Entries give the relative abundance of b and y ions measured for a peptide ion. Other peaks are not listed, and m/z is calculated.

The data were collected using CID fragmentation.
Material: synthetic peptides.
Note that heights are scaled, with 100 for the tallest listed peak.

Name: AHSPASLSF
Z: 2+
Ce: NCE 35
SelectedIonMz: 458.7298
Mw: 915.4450
ms2:
  751.373: 100  # b8
  664.341: 92  # b7
  253.118: 82  # y2
  376.190: 59  # b8++
  166.086: 57  # y1
  366.202: 8  # y3
  551.257: 8  # b6
  332.674: 6  # b7++
  209.103: 2  # b2
  296.135: 2  # b3
  464.225: 2  # b5
  621.324: 2  # y6
  708.356: 1  # y7

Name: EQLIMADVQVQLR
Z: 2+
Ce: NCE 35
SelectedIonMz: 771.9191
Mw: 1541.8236
ms2:
  1059.562: 100  # y9
  928.521: 72  # y8
  643.389: 56  # y5
  857.484: 49  # y7
  416.262: 36  # y3
  515.330: 36  # y4
  742.457: 24  # y6
  1172.646: 23  # y10
  615.317: 18  # b5
  1127.577: 17  # b10
  900.450: 16  # b8
  686.354: 14  # b6
  1028.508: 14  # b9
  484.277: 12  # b4
  371.193: 11  # b3
  1285.730: 11  # y11
  801.381: 10  # b7
  1368.719: 10  # b12
  1255.635: 9  # b11
  288.203: 8  # y2
  258.108: 7  # b2
  530.284: 5  # y9++
  586.826: 4  # y10++
  707.398: 4  # y12++
  371.732: 2  # y6++
  429.246: 2  # y7++
  464.764: 1  # y8++

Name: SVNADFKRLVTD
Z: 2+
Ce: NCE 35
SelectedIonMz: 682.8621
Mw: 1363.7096
ms2:
  589.812: 100  # y10++
  878.509: 49  # y7
  565.819: 47  # b10++
  603.346: 28  # y5
  993.536: 28  # y8
  1130.632: 22  # b10
  616.343: 20  # b11++
  731.441: 20  # y6
  1178.616: 17  # y10
  639.346: 16  # y11++
  1064.573: 14  # y9
  497.272: 13  # y8++
  301.151: 12  # b3
  532.790: 11  # y9++
  918.479: 11  # b8
  235.092: 8  # y2
  439.758: 8  # y7++
  487.215: 8  # b5
  634.283: 8  # b6
  1031.563: 8  # b9
  516.285: 7  # b9++
  459.743: 5  # b8++
  372.188: 4  # b4
  447.245: 4  # y4
  762.378: 3  # b7
  334.161: 2  # y3
  366.224: 2  # y6++